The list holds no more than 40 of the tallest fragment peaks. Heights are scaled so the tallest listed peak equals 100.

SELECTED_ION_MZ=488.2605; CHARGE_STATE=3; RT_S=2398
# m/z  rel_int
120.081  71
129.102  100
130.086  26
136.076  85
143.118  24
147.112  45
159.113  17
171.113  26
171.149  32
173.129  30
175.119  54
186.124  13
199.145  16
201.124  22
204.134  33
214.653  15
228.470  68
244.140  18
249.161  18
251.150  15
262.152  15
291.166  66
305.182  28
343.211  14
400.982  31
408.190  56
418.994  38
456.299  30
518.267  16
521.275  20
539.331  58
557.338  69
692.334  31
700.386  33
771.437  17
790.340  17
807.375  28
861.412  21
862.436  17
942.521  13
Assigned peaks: 147.112 -> y1; 204.134 -> y2; 305.182 -> y3; 408.190 -> y4; 521.275 -> y5; 692.334 -> y7; 807.375 -> y8; 244.140 -> b2; 343.211 -> b3; 456.299 -> b4; 557.338 -> b5; 771.437 -> b7; 129.102 -> y1-18; 130.086 -> y1-17; 186.124 -> y2-18; 790.340 -> y8-17; 539.331 -> b5-18
Candidate: SRVITVDGNICTGK
Estimated confidence: 0.99
Modifications: none | Explained intensity: 45% | Protein match: NADH dehydrogenase [ubiquinone] 1 alpha subcomplex subunit 10, mitochondrial (NDUFA10, O95299) | Residues: 57-70 | Observed mass: 1461.760 Da | Stretches of unproven order: S1-R2, G8-N9

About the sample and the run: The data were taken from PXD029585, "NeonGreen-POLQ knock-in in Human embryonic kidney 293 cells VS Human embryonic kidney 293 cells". This one is from Homo sapiens. Cleaved with trypsin. Instrument used: Orbitrap Exploris 480. Fragmentation used: HCD.